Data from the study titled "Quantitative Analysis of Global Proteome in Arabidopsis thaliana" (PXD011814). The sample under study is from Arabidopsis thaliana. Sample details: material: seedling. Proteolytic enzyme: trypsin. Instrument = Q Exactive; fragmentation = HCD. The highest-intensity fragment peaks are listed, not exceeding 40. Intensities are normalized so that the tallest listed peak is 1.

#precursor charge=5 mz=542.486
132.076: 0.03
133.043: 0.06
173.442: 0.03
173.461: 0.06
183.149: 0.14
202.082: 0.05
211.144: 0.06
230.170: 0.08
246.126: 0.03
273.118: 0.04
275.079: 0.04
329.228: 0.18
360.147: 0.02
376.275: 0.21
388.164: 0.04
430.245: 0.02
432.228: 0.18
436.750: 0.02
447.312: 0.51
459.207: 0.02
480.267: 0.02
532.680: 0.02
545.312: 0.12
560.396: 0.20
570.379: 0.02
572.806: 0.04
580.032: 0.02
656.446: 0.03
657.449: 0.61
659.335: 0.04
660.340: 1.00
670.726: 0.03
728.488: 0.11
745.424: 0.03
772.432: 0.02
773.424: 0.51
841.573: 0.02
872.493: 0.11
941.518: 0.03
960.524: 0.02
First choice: [TMT6plex]-SDLDIVSNASC[Carbamidomethyl]TTNC[Carbamidomethyl]LAPLAK[TMT6plex]
Certainty: confident
Modified residues: a TMT 6/10/11-plex tag on the N-terminus, carbamidomethylation on C11, carbamidomethylation on C15 and a TMT 6/10/11-plex tag on K21
Calculated monoisotopic mass: 2707.3926 Da
Matched intensity: 90%
Backbone bonds with an ion: 11 of 20
Residues whose order the peaks leave open: S1-D2, S7-C15
Fragment annotation: 660.34 [b4] | 657.45 [y4] | 447.31 [y2] | 773.42 [b5] | 376.28 [y1] | 560.40 [y3] | 329.23 [y4^2] | 432.23 [b2] | 183.15 [PL-CO internal] | 545.31 [b3] | 728.49 [y5] | 872.49 [b6] | 230.17 [whole tag] | 211.14 [PL internal] | 133.04 [imm(C(cam))] | 202.08 [SN internal] | 275.08 [NC[Carbamidomethyl] internal] | 273.12 [SNA internal] | 388.16 [NC[Carbamidomethyl]L internal] | 941.52 [b7-H2O] | 745.42 [a5] | 841.57 [y6]